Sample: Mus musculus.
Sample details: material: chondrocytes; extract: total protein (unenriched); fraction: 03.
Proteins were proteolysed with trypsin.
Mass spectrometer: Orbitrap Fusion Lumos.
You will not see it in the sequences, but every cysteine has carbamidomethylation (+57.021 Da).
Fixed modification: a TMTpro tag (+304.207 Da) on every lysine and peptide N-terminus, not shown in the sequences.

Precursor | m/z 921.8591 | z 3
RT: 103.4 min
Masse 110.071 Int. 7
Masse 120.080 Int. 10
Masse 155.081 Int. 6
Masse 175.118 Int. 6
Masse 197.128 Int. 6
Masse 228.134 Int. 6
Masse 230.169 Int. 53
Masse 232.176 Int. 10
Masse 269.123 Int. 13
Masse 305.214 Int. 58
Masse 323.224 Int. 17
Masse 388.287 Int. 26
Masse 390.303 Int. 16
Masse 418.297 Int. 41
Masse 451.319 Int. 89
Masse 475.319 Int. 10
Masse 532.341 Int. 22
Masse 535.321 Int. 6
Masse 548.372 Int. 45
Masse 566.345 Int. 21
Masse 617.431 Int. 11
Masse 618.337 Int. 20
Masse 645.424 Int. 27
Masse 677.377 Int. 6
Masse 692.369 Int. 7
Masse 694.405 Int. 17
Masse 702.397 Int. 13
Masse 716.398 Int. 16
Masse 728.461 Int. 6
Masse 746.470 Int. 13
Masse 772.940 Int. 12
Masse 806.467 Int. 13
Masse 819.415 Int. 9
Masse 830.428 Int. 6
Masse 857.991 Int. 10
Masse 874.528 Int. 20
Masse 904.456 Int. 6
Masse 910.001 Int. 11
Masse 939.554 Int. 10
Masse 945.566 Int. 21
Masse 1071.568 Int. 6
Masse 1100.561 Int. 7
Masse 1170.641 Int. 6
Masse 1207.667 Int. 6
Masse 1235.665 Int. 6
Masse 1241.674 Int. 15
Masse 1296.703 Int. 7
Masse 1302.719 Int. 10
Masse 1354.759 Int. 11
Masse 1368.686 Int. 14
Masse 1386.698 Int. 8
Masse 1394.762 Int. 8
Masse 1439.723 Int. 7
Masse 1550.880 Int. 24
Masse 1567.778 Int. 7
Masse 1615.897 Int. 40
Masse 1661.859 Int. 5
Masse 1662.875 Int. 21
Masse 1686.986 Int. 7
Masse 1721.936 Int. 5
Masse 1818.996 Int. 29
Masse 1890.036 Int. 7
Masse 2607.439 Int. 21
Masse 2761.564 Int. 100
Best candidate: unassigned